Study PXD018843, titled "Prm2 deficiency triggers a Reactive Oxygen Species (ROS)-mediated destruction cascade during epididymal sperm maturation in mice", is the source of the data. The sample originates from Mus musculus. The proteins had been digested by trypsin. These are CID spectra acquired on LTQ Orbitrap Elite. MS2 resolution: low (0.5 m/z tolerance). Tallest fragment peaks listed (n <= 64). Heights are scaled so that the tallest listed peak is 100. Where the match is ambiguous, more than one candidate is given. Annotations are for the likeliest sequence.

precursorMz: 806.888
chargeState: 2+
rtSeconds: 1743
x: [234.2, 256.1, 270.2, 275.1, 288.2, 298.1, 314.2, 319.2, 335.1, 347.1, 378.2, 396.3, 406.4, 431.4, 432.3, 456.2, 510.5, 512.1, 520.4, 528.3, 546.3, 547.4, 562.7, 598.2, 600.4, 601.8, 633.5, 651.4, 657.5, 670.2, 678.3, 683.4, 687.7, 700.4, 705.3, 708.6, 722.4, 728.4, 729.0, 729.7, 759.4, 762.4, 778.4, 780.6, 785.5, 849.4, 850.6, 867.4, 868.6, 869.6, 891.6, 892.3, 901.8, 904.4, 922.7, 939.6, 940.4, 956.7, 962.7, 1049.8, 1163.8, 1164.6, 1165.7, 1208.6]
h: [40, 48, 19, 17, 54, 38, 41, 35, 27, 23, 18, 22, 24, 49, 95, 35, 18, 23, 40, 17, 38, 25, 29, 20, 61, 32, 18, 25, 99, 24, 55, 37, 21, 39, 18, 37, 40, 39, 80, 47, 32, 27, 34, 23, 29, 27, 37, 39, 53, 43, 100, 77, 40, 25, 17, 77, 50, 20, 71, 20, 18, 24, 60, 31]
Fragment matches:
- y2 +SK, 234.2
- y3 +T, 335.1
- y4 +P, 432.3
- y6 +PA, 600.4
- y7 +G, 657.5
- y8 +A, 728.4
- y9 +Y, 891.6
- y10 +A, 962.7
- y11 +S, 1049.8
- b3 +GNF, 319.2
- b4 +S, 406.4
- b7 +GTS, 651.4
- b8 +A, 722.4
- b10 +YA, 956.7
- b6-H2O, 546.3
- b7-H2O, 633.5
- b8-NH3, 705.3
- b13-NH3, 1164.6
- a4, 378.2
Proposed peptide: GNFSGTSAYAGPAPTSK (99%)
Calculated mass: 1611.7529 Da
Backbone bonds with an ion: 11 of 16
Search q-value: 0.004
Organism: Mus musculus
Observed mass: 1611.761 Da